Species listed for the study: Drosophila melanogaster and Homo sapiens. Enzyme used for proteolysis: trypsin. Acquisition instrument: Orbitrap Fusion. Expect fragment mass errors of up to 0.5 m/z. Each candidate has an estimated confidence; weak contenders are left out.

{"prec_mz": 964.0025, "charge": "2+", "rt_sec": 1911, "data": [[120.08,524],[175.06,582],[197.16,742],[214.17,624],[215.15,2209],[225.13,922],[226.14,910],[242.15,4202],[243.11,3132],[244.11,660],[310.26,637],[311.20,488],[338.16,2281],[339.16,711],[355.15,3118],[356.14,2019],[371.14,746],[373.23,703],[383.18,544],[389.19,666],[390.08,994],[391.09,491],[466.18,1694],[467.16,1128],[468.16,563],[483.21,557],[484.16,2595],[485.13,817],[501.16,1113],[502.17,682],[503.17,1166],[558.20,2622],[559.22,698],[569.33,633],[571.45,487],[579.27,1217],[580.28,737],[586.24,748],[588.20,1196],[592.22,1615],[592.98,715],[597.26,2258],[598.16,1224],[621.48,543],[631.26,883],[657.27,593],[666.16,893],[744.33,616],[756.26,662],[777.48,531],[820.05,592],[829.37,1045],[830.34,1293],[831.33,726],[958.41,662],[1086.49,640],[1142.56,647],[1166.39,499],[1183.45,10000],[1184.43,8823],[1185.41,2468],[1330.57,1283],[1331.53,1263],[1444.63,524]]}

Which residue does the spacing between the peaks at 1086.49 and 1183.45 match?
Difference 96.96, in line with proline (P) (residue mass 97.05).

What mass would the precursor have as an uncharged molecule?
Computed: 1925.990 Da. Method: (m/z − 1.00728) × 2.

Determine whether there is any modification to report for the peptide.
Negative.

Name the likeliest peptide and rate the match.
EILQLFPQEQLSYYR
Certainty: 99%
Not ruled out: none

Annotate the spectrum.
mz,ion
1183.45,y9
1184.43,y9 isotope
484.16,b4
338.16,y2 or b3-H2O
597.26,b5
215.15,a2
356.14,b3
466.18,b4-H2O
592.22,y9++
1330.57,y10
1331.53,y10 isotope
579.27,b5-H2O
588.20,y4
501.16,y3
829.37,y6
225.13,b2-H2O
666.16,y10++
485.13,b4 isotope
958.41,y7
1086.49,y8
569.33,a5
744.33,b6
175.06,y1
483.21,y3-H2O
120.08,imm. F
1166.39,y9-NH3

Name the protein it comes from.
RE61424p (Dmel\CG1888, Q7JWH6, Drosophila melanogaster), residues 294 to 308.

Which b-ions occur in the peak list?
b3, b4, b5 and b6.